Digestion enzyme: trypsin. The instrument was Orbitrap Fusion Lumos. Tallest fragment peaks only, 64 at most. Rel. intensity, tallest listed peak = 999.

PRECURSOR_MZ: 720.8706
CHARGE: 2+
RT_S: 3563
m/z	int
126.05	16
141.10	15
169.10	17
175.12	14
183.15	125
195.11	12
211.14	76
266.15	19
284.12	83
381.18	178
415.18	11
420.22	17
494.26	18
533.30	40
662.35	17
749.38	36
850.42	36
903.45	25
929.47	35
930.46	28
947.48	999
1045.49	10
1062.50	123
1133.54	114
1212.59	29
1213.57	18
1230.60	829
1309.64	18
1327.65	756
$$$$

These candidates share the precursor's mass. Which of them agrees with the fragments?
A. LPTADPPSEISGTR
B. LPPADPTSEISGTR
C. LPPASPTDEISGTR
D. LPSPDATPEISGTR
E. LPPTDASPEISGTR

LPPADPTSEISGTR, choice B.

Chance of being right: 99%
Labelled peaks: internal PA-CO 141.10 | internal PA 169.10 | y1 175.12 | a2 183.15 | internal PP 195.11 | b2 211.14 | internal PPA 266.15 | internal PAD 284.12 | internal PPAD 381.18 | internal PTSE 415.18 | y4 420.22 | b5 494.26 | y5 533.30 | y6 662.35 | y7 749.38 | y8 850.42 | y9-H2O 929.47 | y9-NH3 930.46 | y9 947.48 | y10-NH3 1045.49 | y10 1062.50 | y11 1133.54 | y12-H2O 1212.59 | y12-NH3 1213.57 | y12 1230.60 | y13-H2O 1309.64 | y13 1327.65